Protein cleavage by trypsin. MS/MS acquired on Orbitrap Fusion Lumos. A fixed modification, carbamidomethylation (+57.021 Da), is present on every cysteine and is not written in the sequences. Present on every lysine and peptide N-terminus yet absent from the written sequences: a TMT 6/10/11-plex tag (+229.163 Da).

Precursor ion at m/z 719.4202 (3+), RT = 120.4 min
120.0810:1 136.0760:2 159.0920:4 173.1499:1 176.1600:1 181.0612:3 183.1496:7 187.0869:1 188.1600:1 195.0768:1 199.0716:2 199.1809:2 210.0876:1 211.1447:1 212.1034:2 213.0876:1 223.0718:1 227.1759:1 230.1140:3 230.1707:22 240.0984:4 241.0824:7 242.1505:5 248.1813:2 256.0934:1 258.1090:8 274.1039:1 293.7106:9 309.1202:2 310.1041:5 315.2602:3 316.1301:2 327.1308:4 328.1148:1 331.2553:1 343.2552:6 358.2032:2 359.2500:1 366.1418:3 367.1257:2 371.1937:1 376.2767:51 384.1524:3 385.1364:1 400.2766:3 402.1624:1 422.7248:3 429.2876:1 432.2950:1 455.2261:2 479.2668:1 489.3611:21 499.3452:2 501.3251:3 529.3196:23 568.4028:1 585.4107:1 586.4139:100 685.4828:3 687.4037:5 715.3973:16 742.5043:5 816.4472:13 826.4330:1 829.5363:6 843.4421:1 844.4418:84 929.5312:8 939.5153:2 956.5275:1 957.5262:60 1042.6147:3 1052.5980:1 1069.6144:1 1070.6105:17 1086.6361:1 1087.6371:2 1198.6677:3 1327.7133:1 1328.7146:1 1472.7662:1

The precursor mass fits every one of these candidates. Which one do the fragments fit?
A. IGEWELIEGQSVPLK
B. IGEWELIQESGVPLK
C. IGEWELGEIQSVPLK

B: IGEWELIQESGVPLK.

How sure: high
Marked peaks:
159.0920,Imm-W
183.1496,internal PL-CO
199.1809,internal LI-CO
211.1447,internal PL
227.1759,internal LI
230.1140,internal QE-CO
230.1707,tag ion
240.0984,internal QE-H2O
242.1505,internal IQ
256.0934,internal ESG-H2O
258.1090,internal QE
274.1039,internal ESG
293.7106,y3++
315.2602,a1
316.1301,internal EW
343.2552,b1
359.2500,y1-NH3
371.1937,internal IQE
376.2767,y1
400.2766,b2
402.1624,internal QESG
489.3611,y2
501.3251,a3
529.3196,b3
568.4028,y3-H2O
586.4139,y3
685.4828,y4
687.4037,a4
715.3973,b4
742.5043,y5
816.4472,a5
826.4330,b5-H2O
829.5363,y6
844.4418,b5
929.5312,a6
939.5153,b6-H2O
957.5262,b6
1042.6147,a7
1052.5980,b7-H2O
1069.6144,y8-NH3
1070.6105,b7
1086.6361,y8
1087.6371,y8 isotope
1198.6677,b8
1327.7133,b9
1328.7146,b9 isotope